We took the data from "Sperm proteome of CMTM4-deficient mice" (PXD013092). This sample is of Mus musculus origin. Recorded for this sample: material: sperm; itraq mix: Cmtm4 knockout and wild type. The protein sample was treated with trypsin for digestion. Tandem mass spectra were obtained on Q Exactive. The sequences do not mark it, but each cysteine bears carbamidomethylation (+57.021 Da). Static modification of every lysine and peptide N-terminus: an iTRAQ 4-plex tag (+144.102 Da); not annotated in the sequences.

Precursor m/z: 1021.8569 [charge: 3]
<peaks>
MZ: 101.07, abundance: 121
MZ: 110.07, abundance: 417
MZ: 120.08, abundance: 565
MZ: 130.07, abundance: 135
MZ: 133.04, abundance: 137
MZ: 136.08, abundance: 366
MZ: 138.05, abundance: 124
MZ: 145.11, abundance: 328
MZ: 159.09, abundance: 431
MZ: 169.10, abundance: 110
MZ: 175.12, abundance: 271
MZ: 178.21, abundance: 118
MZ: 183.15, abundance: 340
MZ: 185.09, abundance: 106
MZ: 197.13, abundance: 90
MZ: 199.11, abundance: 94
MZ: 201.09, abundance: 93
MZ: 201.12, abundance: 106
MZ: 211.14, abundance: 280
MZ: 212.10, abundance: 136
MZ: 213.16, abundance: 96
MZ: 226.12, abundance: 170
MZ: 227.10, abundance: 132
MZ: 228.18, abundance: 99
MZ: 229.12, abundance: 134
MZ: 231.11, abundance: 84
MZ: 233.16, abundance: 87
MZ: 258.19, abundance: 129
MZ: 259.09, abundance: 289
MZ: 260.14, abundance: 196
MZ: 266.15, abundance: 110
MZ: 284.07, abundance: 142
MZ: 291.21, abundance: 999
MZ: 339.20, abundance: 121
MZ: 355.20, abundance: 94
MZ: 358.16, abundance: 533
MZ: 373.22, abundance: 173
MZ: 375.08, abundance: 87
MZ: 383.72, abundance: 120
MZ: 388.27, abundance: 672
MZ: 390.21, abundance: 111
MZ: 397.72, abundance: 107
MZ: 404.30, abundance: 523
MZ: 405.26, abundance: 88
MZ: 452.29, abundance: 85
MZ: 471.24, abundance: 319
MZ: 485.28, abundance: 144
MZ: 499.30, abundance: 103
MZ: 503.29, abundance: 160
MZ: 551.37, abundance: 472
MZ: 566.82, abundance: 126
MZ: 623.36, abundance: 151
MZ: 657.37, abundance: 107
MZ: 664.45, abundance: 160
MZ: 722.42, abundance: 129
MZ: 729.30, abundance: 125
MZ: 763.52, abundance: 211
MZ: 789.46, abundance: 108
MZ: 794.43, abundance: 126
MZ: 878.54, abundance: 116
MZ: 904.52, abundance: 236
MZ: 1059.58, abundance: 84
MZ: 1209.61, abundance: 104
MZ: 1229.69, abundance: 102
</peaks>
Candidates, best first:
* ASSIPGHPLQLFVFTDGEVSDTFSVIR	0.90
Modifications: only the fixed ones
Error: -11.3 ppm
Bond coverage: 9 of 26
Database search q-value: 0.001
Source protein: von Willebrand factor A domain-containing protein 5A (Vwa5a, Q99KC8)
Taxon: Mus musculus
Precursor neutral mass: 3062.549 Da
Residues the ladder does not order: A1-S3, P5-G6, P8-Q10, F12-D16, G17-D21, T22-I26
Peak annotations:
m/z 120.08: imm. F
m/z 110.07: imm. H
m/z 145.11: intact tag
m/z 175.12: y1
m/z 503.29: b4
m/z 623.36: b11^2
m/z 485.28: b4-18
m/z 722.42: y6
m/z 566.82: b10^2
m/z 794.43: b7
m/z 101.07: imm. Q
m/z 390.21: b3
m/z 657.37: b6
m/z 397.72: b7^2
m/z 1209.61: y11